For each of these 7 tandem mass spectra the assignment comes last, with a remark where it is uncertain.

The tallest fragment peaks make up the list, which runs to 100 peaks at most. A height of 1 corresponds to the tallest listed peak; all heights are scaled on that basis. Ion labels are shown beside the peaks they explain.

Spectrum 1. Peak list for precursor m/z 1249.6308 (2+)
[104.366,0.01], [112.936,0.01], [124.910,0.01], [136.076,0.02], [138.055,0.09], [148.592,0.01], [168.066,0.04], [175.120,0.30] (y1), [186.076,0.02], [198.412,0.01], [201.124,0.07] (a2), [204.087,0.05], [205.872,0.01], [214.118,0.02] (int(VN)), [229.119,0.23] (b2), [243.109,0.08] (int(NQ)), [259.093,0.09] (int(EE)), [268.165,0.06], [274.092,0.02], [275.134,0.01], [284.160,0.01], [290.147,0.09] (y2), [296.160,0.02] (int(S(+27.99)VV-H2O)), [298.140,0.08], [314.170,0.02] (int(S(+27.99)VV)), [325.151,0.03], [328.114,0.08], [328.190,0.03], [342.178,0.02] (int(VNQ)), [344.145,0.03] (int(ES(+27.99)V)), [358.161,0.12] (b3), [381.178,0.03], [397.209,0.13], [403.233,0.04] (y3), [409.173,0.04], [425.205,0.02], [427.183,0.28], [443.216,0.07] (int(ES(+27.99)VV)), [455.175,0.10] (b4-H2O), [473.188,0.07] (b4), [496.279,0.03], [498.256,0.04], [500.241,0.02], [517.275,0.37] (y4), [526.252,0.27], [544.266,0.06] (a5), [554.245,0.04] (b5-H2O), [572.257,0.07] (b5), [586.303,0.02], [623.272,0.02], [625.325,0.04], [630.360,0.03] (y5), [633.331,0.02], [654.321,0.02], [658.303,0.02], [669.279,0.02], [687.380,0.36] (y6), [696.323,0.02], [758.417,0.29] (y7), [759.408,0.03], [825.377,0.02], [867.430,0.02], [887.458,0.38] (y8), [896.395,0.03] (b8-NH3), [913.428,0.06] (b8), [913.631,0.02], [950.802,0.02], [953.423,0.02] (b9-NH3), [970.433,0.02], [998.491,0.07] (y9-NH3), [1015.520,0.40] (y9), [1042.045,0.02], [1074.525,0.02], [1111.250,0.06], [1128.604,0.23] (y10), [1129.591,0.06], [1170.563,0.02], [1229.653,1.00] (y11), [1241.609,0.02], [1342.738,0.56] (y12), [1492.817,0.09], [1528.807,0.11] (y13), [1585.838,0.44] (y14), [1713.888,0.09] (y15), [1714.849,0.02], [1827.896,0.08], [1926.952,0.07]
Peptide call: VEES(+27.99)VVNQGWITLQEAGINLDR, 0.85
Modifications: formylation on S4
Molecular formula: C108H172N30O38
Bond coverage: 19 of 21
Taxon: Escherichia coli

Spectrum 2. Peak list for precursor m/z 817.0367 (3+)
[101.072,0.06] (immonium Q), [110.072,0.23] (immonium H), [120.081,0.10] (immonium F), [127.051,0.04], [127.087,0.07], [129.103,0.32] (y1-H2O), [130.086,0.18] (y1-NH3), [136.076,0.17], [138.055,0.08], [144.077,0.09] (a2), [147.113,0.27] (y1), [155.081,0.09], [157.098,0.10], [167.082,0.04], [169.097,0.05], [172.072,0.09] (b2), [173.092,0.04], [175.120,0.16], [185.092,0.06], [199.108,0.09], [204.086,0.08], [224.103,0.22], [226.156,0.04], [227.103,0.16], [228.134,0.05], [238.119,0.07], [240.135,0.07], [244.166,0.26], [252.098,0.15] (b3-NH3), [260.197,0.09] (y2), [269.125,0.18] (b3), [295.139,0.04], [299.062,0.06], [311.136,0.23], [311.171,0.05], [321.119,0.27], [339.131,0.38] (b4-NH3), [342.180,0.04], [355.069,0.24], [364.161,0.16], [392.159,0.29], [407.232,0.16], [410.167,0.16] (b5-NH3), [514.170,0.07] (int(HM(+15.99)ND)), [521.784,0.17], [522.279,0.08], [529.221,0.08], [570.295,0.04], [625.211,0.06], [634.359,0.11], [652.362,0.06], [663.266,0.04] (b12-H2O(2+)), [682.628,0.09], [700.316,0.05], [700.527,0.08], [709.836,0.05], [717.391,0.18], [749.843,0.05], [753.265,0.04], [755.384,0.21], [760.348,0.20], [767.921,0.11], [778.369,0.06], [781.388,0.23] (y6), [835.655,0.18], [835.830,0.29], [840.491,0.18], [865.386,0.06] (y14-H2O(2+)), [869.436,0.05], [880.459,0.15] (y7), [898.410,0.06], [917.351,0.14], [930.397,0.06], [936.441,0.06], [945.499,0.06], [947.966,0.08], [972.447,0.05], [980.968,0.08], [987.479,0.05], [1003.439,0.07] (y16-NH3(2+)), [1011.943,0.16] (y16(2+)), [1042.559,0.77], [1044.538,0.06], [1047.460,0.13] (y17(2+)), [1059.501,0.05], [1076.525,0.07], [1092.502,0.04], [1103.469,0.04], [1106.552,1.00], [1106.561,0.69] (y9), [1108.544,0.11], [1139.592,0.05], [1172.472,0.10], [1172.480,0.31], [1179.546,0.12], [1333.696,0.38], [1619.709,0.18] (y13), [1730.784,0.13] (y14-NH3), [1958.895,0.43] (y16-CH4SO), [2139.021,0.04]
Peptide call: NGPSAFQQHM(+15.99)NDPEVM(+31.99)NLMLK, 0.60 / NGPSAFQQHM(+15.99)NDPEVMNLM(+31.99)LK, 0.25
Taxon: Trypanosoma brucei

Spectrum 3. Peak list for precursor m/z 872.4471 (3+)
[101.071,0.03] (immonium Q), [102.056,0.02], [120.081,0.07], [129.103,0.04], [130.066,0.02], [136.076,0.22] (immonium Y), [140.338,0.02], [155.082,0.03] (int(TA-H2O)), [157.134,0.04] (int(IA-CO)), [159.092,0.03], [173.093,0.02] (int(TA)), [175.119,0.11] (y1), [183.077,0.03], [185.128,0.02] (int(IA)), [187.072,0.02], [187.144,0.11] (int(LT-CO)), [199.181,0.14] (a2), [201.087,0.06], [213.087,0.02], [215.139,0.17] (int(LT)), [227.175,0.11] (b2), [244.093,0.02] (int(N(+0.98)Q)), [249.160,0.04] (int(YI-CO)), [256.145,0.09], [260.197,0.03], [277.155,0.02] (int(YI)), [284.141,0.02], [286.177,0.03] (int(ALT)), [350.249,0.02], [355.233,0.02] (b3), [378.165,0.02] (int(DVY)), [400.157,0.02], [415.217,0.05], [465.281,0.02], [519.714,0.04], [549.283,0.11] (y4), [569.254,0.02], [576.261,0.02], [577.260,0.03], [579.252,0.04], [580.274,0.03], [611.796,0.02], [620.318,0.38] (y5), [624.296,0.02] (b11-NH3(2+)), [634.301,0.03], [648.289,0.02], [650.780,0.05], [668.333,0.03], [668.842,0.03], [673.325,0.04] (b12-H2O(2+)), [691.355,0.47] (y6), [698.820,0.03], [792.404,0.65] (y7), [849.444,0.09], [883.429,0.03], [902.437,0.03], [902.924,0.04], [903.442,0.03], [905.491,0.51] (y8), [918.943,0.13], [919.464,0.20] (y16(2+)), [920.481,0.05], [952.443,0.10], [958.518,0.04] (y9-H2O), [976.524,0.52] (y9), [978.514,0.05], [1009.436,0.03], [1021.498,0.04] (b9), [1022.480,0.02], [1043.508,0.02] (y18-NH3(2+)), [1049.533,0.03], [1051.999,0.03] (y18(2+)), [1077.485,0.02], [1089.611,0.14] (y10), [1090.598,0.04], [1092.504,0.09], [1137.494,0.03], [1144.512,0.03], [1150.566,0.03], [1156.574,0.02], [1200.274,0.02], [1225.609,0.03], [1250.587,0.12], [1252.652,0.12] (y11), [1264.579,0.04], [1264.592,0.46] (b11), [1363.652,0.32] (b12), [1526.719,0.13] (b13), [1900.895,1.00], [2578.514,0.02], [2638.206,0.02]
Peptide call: ILQSAQHN(+0.98)QQDVYIALTAAC(+57.02)TLR, 0.45 / ILQSAQHNQ(+0.98)QDVYIALTAAC(+57.02)TLR, 0.30 / ILQSAQ(+0.98)HNQQDVYIALTAAC(+57.02)TLR, 0.15
Taxon: Trypanosoma brucei

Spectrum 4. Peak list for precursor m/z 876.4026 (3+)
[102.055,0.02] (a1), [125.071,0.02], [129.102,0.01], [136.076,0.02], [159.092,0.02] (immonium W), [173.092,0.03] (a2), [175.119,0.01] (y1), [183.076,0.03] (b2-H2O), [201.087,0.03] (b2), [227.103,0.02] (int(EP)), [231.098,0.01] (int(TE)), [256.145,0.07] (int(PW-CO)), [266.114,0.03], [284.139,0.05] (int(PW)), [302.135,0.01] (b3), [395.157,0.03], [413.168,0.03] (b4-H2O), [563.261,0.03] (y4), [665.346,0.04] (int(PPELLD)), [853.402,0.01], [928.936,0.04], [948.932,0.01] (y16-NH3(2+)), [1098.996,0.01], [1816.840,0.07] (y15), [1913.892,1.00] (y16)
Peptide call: EATEPWPPELLDAADK(+57.02)EDQMER, 0.30

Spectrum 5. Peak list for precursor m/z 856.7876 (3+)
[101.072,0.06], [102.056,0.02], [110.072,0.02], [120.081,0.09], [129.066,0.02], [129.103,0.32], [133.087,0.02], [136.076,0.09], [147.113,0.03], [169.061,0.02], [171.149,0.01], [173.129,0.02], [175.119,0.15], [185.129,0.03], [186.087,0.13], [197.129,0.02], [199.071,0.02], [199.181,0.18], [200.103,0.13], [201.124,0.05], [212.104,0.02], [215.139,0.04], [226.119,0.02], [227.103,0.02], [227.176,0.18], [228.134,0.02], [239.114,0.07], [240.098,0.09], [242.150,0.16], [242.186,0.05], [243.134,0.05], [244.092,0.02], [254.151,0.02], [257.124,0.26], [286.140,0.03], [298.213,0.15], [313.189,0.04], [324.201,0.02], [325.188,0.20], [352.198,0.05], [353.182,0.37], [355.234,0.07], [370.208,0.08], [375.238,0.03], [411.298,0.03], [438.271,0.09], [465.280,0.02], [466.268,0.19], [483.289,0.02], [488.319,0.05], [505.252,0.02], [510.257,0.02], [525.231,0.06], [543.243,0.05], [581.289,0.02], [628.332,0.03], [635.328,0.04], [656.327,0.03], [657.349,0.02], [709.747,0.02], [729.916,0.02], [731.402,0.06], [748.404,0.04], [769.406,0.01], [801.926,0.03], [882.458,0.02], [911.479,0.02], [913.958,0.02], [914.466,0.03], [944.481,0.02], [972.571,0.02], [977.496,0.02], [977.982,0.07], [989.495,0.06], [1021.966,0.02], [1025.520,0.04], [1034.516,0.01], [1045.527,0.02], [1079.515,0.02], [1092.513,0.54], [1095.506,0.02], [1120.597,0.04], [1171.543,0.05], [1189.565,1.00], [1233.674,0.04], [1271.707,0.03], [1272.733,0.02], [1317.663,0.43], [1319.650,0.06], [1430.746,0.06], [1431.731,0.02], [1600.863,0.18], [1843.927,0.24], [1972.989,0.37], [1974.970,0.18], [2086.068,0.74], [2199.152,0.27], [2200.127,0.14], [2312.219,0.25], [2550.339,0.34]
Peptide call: no reliable match

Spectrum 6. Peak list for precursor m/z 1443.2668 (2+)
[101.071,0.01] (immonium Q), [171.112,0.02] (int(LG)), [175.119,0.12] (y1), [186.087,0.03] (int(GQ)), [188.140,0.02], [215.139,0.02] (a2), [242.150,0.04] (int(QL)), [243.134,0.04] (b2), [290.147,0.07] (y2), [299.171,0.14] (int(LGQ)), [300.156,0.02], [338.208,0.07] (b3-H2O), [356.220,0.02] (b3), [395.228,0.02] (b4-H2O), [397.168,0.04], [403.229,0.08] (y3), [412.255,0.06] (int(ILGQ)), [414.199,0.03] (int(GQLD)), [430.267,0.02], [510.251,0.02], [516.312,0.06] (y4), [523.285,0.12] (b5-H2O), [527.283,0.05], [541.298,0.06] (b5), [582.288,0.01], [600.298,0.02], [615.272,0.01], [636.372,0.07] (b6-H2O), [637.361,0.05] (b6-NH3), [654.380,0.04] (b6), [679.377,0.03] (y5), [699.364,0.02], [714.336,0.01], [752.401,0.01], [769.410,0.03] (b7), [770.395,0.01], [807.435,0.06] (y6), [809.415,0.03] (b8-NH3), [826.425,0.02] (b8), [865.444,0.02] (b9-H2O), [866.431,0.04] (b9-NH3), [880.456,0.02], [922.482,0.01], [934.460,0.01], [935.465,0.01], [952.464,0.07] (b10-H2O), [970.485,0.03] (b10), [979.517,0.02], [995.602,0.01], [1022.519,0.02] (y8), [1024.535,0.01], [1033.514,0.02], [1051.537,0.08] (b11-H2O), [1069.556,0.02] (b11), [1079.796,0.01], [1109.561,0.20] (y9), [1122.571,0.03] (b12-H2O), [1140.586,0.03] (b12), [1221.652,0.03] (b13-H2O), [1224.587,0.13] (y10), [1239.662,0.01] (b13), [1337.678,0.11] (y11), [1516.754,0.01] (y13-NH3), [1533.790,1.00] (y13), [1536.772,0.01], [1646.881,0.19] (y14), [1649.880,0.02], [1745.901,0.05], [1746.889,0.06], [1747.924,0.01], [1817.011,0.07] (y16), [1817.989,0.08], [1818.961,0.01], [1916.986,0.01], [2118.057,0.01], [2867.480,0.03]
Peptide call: Q(+0.98)ILGQLDGGSVAVLPVIDSTNQYLLDR, 0.85 / QILGQ(+0.98)LDGGSVAVLPVIDSTNQYLLDR, 0.10
Modifications: deamidation on Q1
Molecular formula: C127H209N33O43
Bond coverage: 21 of 26
Taxon: Escherichia coli

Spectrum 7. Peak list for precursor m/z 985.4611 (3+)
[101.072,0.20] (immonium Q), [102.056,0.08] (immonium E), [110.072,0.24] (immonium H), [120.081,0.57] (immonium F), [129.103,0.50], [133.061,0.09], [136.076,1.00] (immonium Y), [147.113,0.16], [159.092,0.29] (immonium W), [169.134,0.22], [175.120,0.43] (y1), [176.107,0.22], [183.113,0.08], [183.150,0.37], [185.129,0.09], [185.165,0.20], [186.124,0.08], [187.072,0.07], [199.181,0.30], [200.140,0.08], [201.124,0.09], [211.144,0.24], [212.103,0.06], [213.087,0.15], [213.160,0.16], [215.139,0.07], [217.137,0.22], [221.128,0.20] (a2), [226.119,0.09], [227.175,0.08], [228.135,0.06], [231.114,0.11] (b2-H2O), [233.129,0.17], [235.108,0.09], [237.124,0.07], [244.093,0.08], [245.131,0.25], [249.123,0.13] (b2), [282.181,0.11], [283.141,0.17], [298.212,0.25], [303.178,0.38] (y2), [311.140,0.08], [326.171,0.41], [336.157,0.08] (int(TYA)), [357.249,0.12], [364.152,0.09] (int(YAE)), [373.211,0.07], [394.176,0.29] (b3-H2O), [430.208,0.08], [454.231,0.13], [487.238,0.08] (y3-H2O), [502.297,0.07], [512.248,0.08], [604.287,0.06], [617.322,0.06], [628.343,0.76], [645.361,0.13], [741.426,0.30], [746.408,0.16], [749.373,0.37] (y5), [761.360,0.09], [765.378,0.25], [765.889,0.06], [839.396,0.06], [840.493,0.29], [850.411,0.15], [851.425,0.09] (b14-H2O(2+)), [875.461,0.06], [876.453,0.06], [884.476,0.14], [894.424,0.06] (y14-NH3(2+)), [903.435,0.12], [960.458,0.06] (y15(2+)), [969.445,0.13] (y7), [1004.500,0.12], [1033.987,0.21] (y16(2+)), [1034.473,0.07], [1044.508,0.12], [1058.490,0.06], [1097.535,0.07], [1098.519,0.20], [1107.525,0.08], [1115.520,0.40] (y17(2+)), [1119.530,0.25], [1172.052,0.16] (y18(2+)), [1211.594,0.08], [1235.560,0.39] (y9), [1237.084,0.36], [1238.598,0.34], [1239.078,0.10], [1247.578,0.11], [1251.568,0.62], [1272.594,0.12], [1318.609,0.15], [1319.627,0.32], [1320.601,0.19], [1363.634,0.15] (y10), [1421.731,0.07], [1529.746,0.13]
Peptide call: FTYAEIYFDQAIEKHEGYPFW(+15.99)QR, 0.65 / FTYAEIYFDQAIEKHEGYP(+15.99)FWQR, 0.05

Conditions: Sample species: Trypanosoma brucei. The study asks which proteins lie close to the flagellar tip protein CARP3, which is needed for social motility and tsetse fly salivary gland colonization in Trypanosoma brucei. The sample was digested using trypsin. Acquisition was done on Q Exactive. Peaks come from MaxQuant's processed lists, in which most multiply charged fragments are given as 1+.